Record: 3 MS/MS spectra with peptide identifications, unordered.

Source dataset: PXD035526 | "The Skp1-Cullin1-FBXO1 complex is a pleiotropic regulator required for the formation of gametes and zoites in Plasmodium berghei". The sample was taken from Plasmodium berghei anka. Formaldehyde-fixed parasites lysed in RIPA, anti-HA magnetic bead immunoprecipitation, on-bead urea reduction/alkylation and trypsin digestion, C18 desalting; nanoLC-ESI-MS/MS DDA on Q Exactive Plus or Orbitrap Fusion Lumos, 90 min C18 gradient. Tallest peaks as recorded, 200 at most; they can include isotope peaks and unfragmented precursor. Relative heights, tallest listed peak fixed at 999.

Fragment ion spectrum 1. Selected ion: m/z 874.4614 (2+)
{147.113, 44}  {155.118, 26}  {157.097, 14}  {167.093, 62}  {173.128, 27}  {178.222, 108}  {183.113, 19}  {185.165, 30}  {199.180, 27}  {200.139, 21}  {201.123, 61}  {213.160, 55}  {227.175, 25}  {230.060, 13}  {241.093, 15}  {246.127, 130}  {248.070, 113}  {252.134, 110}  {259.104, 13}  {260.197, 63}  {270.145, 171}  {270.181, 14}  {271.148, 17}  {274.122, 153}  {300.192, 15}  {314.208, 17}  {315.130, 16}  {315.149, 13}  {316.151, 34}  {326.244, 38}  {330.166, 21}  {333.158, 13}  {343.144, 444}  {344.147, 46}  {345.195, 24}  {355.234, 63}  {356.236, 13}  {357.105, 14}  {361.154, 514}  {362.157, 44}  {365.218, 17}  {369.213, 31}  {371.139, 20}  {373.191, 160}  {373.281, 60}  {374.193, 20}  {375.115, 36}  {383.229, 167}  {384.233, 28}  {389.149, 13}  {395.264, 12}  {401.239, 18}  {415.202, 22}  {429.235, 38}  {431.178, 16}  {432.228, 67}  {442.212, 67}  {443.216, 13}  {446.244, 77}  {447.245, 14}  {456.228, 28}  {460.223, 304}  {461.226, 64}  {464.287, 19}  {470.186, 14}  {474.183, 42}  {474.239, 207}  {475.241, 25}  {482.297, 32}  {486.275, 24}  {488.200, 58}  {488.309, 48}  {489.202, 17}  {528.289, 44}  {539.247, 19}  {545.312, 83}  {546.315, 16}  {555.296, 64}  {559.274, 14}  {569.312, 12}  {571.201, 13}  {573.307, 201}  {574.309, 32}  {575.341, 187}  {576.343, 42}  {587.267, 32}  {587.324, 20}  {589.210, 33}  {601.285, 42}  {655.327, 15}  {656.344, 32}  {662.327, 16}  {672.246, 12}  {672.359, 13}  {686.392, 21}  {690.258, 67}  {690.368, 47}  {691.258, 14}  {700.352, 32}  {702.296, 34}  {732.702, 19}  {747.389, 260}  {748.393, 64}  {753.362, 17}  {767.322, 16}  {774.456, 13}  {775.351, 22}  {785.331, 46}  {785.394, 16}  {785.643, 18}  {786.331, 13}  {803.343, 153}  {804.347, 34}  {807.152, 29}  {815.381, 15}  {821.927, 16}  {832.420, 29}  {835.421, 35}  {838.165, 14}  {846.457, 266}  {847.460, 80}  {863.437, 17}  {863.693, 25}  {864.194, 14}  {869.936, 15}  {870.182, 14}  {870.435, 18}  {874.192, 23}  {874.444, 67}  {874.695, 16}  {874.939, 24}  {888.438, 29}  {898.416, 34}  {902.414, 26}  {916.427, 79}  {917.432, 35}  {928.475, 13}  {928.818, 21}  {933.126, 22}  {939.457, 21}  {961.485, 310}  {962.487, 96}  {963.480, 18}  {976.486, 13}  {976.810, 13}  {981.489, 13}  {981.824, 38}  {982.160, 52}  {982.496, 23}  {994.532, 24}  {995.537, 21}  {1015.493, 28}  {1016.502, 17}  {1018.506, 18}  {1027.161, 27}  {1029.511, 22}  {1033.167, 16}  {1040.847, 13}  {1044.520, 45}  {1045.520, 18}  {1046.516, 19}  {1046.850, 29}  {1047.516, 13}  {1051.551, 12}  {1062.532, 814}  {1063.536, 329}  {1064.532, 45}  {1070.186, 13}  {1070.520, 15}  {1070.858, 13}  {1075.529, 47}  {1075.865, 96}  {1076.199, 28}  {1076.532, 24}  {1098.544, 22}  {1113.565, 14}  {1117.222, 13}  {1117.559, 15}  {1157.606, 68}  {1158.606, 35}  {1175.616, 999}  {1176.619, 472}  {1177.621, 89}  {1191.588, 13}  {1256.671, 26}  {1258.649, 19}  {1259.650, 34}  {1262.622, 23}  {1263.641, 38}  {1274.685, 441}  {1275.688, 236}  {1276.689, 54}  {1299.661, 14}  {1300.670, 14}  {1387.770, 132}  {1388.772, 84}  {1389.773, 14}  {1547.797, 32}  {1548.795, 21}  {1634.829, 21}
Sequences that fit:
#1 ISC(+57.02)LVITDVGDSDIIK 99%
PTMs: carbamidomethylation on C3
Matched intensity: 71%
Order taken from the database: none
Fragment assignments: y11 at 1175.616 | y10 at 1062.532 | b3 at 361.154 | y11 M+1 at 1176.619 | b3-H2O at 343.144 | y12 at 1274.685 | y10 M+1 at 1063.536 | y9 at 961.485 | int. SC(+57.02)LV at 460.223 | y8 at 846.457 | y7 at 747.389 | y12 M+1 at 1275.688 | b4 at 474.239 | b5 at 573.307 | y5 at 575.341 | int. C(+57.02)LV at 373.191 | int. C(+57.02)L at 274.122 | y13 at 1387.770 | int. C(+57.02)L-CO at 246.127 | int. SC(+57.02) at 248.070 | y9 M+1 at 962.487 | y11 M+2 at 1177.621 | y13 M+1 at 1388.772 | a5 at 545.312 | y8 M+1 at 847.460 | a4 at 446.244 | y11-H2O at 1157.606 | b5-H2O at 555.296 | y7 M+1 at 748.393 | int. SC(+57.02)LV M+1 at 461.226 | y2 at 260.197 | b2 at 201.123 | y3 at 373.281 | int. LV at 213.160 | y12 M+2 at 1276.689 | y4 at 488.309 | y6 at 690.368 | b3-H2O M+1 at 344.147 | y10-H2O at 1044.520 | y10 M+2 at 1064.532 | y1 at 147.113 | b3 M+1 at 362.157 | y5 M+1 at 576.343 | int. LVI at 326.244 | int. VITD at 429.235 | int. GDSD at 375.115 | y11-H2O M+1 at 1158.606 | int. TDV at 316.151 | y14 at 1547.797 | b5 M+1 at 574.309 | int. LV-CO at 185.165 | b4-H2O at 456.228 | int. II-CO at 199.180 | a2 at 173.128 | y12-H2O at 1256.671 | b4 M+1 at 475.241 | int. II at 227.175 | int. C(+57.02)LVI at 486.275 | b6 at 686.392 | y14 M+1 at 1548.795 | int. ITD at 330.166 | y15 at 1634.829 | int. C(+57.02)LV M+1 at 374.193 | y10-H2O M+2 at 1046.516 | b2-H2O at 183.113 | y9 M+2 at 963.480 | y10-H2O M+1 at 1045.520 | int. VIT at 314.208 | a5 M+1 at 546.315 | int. DSDI at 431.178 | a4 M+1 at 447.245 | y13 M+2 at 1389.773 | int. VG at 157.097 | int. SC(+57.02)-H2O at 230.060 | y6-H2O at 672.359 | a3 at 333.158 | y10-H2O M+3 at 1047.516

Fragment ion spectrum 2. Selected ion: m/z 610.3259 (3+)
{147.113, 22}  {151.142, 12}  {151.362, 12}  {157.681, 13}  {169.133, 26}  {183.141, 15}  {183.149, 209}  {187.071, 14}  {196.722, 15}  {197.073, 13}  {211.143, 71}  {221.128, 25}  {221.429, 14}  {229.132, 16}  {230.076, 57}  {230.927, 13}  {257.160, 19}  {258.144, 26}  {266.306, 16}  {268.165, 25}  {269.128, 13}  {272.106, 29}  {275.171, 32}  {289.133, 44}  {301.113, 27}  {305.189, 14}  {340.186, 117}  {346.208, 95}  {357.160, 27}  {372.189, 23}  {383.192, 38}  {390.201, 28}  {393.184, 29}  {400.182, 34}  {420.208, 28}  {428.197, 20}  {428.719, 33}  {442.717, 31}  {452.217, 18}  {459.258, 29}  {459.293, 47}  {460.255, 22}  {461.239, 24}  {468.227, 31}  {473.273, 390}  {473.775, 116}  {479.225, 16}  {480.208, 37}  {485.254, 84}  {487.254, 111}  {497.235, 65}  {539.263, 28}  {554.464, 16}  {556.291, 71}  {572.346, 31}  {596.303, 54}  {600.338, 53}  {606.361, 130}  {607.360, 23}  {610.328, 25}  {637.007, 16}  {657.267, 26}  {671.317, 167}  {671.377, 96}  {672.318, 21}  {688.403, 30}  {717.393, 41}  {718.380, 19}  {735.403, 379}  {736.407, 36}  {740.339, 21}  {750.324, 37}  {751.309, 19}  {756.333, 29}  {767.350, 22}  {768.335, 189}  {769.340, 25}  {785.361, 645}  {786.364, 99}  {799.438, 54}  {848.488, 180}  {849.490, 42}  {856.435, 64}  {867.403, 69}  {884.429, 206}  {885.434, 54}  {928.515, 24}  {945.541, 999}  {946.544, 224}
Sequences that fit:
#1 KC(+57.02)PVADNVPIEFLAQK 99%
PTMs: carbamidomethylation on C2
Matched intensity: 90%
Order taken from the database: K1-C2, P3-V4
Fragment assignments: y8 at 945.541 | b7 at 785.361 | y8(2+) at 473.273 | y6 at 735.403 | y8 M+1 at 946.544 | int. PI-CO at 183.149 | b8 at 884.429 | b7-NH3 at 768.335 | y7 at 848.488 | b6 at 671.317 | y5 at 606.361 | int. PIE at 340.186 | y8(2+) M+1 at 473.775 | int. PIEF at 487.254 | b7 M+1 at 786.364 | int. PIEFLA at 671.377 | y3 at 346.208 | b4 at 485.254 | int. PI at 211.143 | b5 at 556.291 | b8-NH3 at 867.403 | int. PVADN at 497.235 | a8 at 856.435 | int. DN at 230.076 | b8 M+1 at 885.434 | int. PVADNV at 596.303 | int. PIEFL at 600.338 | y4 at 459.293 | b2 at 289.133 | y7 M+1 at 849.490 | y6-H2O at 717.393 | int. PVAD at 383.192 | y6 M+1 at 736.407 | int. VADN at 400.182 | y2 at 275.171 | b4-NH3 at 468.227 | b8(2+) at 442.717 | b2-NH3 at 272.106 | b7(2+) at 393.184 | b5-NH3 at 539.263 | int. IEF at 390.201 | int. C(+57.02)PV at 357.160 | int. ADN at 301.113 | y2-NH3 at 258.144 | p(3+) at 610.328 | b7-NH3 M+1 at 769.340 | int. PVA at 268.165 | int. EFLA at 461.239 | y8-NH3 at 928.515 | int. IEF-H2O at 372.189 | y5 M+1 at 607.360 | y1 at 147.113 | b7-H2O at 767.350 | int. FLAQ at 460.255 | b6 M+1 at 672.318 | int. C(+57.02)PVA at 428.197 | y6-NH3 at 718.380 | y2-H2O at 257.160 | int. AD at 187.071

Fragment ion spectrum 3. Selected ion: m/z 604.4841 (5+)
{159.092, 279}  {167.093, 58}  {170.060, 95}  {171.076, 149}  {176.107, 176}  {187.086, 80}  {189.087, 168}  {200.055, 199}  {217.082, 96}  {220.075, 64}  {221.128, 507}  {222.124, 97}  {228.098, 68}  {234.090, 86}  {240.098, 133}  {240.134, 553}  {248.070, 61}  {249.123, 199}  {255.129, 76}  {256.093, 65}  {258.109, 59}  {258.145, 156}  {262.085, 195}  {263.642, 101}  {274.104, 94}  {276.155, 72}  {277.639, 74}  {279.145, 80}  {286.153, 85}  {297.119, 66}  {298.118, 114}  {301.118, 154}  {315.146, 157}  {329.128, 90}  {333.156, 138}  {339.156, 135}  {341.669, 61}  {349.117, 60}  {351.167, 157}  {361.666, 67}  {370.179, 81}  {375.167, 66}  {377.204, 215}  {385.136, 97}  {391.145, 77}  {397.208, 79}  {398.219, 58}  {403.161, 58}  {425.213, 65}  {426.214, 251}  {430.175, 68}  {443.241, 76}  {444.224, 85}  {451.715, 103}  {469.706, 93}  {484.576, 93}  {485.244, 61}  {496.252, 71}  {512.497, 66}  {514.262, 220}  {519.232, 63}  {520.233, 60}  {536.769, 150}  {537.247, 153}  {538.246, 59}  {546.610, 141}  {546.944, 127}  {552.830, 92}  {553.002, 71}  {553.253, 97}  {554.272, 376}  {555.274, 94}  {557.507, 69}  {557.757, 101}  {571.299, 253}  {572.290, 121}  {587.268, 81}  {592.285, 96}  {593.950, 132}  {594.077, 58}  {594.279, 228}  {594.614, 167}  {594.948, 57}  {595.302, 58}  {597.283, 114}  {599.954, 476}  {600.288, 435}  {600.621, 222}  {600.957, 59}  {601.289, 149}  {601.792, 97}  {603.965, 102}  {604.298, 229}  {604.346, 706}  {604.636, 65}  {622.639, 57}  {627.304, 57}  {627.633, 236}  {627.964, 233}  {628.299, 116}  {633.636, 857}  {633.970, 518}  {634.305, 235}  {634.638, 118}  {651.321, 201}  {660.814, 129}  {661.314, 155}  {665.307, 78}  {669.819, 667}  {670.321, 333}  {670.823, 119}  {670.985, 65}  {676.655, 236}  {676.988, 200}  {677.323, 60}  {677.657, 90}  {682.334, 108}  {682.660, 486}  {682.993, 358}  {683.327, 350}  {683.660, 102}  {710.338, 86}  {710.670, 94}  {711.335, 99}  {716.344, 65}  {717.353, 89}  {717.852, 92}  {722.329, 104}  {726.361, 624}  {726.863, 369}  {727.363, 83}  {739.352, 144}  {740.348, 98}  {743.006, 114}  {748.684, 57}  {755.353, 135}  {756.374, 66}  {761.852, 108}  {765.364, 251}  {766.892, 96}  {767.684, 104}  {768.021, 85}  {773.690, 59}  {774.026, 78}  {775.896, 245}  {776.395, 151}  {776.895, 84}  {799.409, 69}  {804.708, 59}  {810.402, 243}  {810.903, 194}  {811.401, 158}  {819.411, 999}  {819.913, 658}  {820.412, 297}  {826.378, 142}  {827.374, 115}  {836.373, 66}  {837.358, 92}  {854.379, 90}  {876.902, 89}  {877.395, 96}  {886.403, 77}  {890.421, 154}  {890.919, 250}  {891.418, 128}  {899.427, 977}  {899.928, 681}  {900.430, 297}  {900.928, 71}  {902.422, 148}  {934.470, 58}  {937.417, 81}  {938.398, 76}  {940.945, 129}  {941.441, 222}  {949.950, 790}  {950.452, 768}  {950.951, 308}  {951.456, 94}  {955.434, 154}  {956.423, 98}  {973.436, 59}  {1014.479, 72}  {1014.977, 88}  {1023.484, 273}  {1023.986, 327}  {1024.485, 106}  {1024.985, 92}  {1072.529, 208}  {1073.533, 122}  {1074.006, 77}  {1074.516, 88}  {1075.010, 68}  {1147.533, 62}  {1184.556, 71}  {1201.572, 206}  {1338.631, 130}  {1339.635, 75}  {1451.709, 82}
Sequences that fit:
#1 EKWQQGN(+0.98)TFTC(+57.02)SVLHEGLHNHHTEK 90%
#2 EKWQQ(+0.98)GNTFTC(+57.02)SVLHEGLHNHHTEK 10%
Same sequence; the site is what is uncertain.
PTMs: deamidation on N7 and carbamidomethylation on C11
Matched intensity: 70%
Order taken from the database: E1-K2, G6-N7, G17-L18, E24-K25
Fragment assignments for the first candidate: y14(2+) at 819.411 | y15(2+) at 899.427 | y16(3+) at 633.636 | y16(2+) at 949.950 | y16(2+) M+1 at 950.452 | y15(2+) M+1 at 899.928 | y11(2+) at 669.819 | y14(2+) M+1 at 819.913 | y12(2+) at 726.361 | b2-H2O at 240.134 | y16(3+) M+1 at 633.970 | y17(3+) at 682.660 | y15(3+) at 599.954 | y15(3+) M+1 at 600.288 | b4-H2O at 554.272 | y12(2+) M+1 at 726.863 | y17(3+) M+1 at 682.993 | y17(3+) M+2 at 683.327 | y11(2+) M+1 at 670.321 | y17(2+) M+1 at 1023.986 | y16(2+) M+2 at 950.951 | y14(2+) M+2 at 820.412 | y15(2+) M+2 at 900.430 | imm W at 159.092 | y17(2+) at 1023.484 | int. KWQQ at 571.299 | y6 at 765.364 | b3-H2O at 426.214 | y15-NH3(2+) at 890.919 | y13(2+) at 775.896 | y14-H2O(2+) at 810.402 | y16(3+) M+2 at 634.305 | y15(3+) M+2 at 600.621 | y16-NH3(2+) at 941.441 | y4 at 514.262 | y3 at 377.204 | y9 at 1072.529 | y10 at 1201.572 | y5 at 651.321 | y4-NH3(2+) at 249.123 | int. TC(+57.02) at 262.085 | y14-H2O(2+) M+1 at 810.903 | int. N(+0.98)T-CO at 189.087 | y14-H2O(2+) M+2 at 811.401 | int. WQ at 315.146 | b2 at 258.145 | y11-H2O(2+) M+1 at 661.314 | int. QGN(+0.98) at 301.118 | y15-H2O(2+) at 890.421 | b8-H2O at 955.434 | y13(2+) M+1 at 776.395 | y9(2+) at 536.769 | y7 at 902.422 | b6-H2O at 739.352 | y14(3+) at 546.610 | p(4+) at 755.353 | y11 at 1338.631 | y11-H2O(2+) at 660.814 | y16-H2O(2+) at 940.945 | y15-NH3(2+) M+1 at 891.418 | y14(3+) M+1 at 546.944 | y9 M+1 at 1073.533 | y11(2+) M+2 at 670.823 | y16(3+) M+3 at 634.638 | b5-H2O at 682.334 | y17(2+) M+2 at 1024.485 | y7(2+) at 451.715 | y17(3+) M+3 at 683.660 | b6-H2O M+1 at 740.348 | b8-H2O M+1 at 956.423 | int. N(+0.98)T at 217.082 | y13-H2O(2+) at 766.892 | y10-H2O(2+) at 592.285 | b4-H2O M+1 at 555.274 | y16(2+) M+3 at 951.456 | int. GN(+0.98)T at 274.104 | y12(3+) at 484.576 | y17(2+) M+3 at 1024.985 | y12-NH3(2+) at 717.852 | b7-H2O at 854.379 | y12-H2O(2+) at 717.353 | y18(2+) M+1 at 1074.516 | y17-H2O(2+) M+1 at 1014.977 | int. TC(+57.02)-CO at 234.090 | b3 at 444.224 | y13(2+) M+2 at 776.895 | y12(2+) M+2 at 727.363 | y12 at 1451.709 | b6-H2O(2+) at 370.179 | y20(3+) M+1 at 774.026 | y18(2+) at 1074.006 | int. KWQ at 443.241 | y11 M+1 at 1339.635 | b4-H2O(2+) at 277.639 | y2 at 276.155 | y17-H2O(2+) at 1014.479 | y4-H2O at 496.252 | y15(2+) M+3 at 900.928 | y18(2+) M+2 at 1075.010 | int. GN(+0.98)T-H2O at 256.093 | y18(3+) at 716.344 | int. C(+57.02)S-CO at 220.075 | int. C(+57.02)S at 248.070 | b5-H2O(2+) at 341.669 | int. TC(+57.02)S at 349.117 | y15(3+) M+3 at 600.957 | y20(3+) at 773.690 | b8 at 973.436